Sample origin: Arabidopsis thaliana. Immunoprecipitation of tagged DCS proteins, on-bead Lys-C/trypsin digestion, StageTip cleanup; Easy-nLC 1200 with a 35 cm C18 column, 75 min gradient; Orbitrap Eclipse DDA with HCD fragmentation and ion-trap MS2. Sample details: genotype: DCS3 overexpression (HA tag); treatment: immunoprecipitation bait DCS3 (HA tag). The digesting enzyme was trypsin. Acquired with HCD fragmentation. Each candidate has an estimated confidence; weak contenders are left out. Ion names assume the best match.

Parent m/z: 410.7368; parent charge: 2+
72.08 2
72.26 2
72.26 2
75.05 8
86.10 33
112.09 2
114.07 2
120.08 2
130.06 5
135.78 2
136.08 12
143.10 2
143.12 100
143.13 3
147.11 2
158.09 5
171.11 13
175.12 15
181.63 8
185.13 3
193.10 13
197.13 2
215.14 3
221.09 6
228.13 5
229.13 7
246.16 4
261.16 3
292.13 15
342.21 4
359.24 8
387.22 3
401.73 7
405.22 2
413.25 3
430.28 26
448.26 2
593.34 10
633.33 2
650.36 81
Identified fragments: y1 +R at 175.12 | y2 +A at 246.16 | y3 +L at 359.24 | y4 +A at 430.28 | y5 +Y at 593.34 | y6 +G at 650.36 | b2 +GI at 171.11 | b3 +G at 228.13 | y1-NH3 at 158.09 | y2-NH3 at 229.13 | y3-NH3 at 342.21 | y4-NH3 at 413.25 | y6-NH3 at 633.33 | a2 at 143.12 | p-H2O++ at 401.73 | int(AL) at 185.13 | int(GY-CO) at 193.10 | int(GY) at 221.09 | int(GYA) at 292.13 | int(IGYA) at 405.22 | imm(L/I) at 86.10 | imm(R-NH3) at 112.09 | imm(Y) at 136.08
Assignment: GIGYALAR
Estimated confidence: 99%
Modified residues: none
Elemental formula: C37H61N11O10
Theoretical neutral mass: 819.4603 Da
Error: -1.5 ppm
Intensity explained: 88%
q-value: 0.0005
Neutral mass: 819.459 Da